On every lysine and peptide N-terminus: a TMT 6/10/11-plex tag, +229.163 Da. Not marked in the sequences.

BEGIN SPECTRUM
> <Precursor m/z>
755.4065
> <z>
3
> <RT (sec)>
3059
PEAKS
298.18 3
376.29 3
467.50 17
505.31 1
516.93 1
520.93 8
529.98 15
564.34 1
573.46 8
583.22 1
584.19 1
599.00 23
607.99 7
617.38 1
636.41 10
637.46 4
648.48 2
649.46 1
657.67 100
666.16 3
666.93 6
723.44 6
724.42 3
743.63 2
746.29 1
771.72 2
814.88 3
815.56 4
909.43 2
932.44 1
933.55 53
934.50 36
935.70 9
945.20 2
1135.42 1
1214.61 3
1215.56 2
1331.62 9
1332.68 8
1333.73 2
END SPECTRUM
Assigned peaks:
- y1, 376.29
- y3, 636.41
- y4, 723.44
- y6, 933.55
- y6²⁺, 467.50
- b8²⁺, 529.98
- b9²⁺, 573.46
- b11, 1331.62
- b11²⁺, 666.16
- b14²⁺, 814.88
- b8-H2O²⁺, 520.93
- b10-H2O, 1214.61
- b10-H2O²⁺, 607.99
- b11-H2O²⁺, 657.67
- y3 13C, 637.46
- y4 13C, 724.42
- y6 13C, 934.50
- b10-H2O 13C, 1215.56
- b11 13C, 1332.68
Candidates: {"APSEEDSLSSVPISPYK": "90%"}
Modified residues: only the fixed ones | Molecular formula: C95[13C]8H164N20[15N]2O34 | Calculated monoisotopic mass: 2263.1989 Da | Error: -0.6 ppm | Explained intensity: 81% | Backbone bonds with an ion: 6 of 16 | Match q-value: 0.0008 | Protein match: Small ribosomal subunit protein mS40 (MRPS18B, Q9Y676) | Residues: 36-52 | Species: Homo sapiens | Residues the ladder does not order: A1-L8, S10-V11, P12-I13, P15-Y16

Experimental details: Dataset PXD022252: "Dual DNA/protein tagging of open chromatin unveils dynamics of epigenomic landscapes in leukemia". The sample originates from Homo sapiens. Sample details: material: nuclear lysate; extract: streptavidin enrichment of biotin-tagged chromatin proteins. The protein sample was treated with trypsin for digestion. Note that the data were acquired on LTQ Orbitrap with CID fragmentation. Fragments were measured at unit resolution, so match them within 0.5 m/z.